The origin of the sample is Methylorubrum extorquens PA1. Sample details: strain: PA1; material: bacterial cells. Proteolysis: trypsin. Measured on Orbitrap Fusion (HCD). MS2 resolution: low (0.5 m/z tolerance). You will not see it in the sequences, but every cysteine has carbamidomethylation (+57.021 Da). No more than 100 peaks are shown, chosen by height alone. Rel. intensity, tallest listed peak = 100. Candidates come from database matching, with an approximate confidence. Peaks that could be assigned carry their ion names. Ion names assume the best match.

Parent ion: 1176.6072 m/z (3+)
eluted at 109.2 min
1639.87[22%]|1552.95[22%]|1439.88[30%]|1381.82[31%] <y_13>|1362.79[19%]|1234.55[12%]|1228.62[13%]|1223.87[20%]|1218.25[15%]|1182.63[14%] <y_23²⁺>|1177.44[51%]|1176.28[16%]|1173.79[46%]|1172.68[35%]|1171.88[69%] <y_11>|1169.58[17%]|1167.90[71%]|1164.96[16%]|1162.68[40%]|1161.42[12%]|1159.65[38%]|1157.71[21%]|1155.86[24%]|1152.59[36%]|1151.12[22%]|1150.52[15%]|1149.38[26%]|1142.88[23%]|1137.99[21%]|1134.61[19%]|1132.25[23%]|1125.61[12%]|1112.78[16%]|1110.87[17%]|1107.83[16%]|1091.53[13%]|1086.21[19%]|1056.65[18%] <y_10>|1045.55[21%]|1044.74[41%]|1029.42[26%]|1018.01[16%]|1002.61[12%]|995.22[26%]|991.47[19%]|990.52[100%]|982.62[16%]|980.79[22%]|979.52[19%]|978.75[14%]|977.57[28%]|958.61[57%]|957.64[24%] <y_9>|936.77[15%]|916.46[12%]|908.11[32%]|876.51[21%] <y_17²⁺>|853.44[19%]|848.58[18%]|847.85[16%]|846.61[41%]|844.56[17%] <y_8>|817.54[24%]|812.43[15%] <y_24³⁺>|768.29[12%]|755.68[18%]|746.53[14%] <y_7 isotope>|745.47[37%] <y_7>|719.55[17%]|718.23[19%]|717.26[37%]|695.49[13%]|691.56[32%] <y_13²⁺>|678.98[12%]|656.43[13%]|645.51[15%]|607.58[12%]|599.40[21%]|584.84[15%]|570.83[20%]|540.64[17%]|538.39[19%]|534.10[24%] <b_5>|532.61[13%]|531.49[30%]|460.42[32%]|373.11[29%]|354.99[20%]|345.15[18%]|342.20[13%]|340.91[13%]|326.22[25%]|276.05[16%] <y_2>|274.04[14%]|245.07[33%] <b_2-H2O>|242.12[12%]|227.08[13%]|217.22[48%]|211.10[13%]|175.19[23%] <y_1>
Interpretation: FDVGDLASCEAGIKAIEAELGPIDVLVNNAGITR
Confidence: 0.90
Molecular formula: C153H251N41O52S
Monoisotopic mass: 3526.7977 Da
Precursor error: +0.6 ppm
Backbone bonds with an ion: 12 of 33
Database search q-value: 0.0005
Protein match: Acetoacetyl-CoA reductase (phbB, A0A1S1P0X8)
Protein positions: 56-89
Organism: Methylorubrum extorquens
Measured neutral mass: 3526.800 Da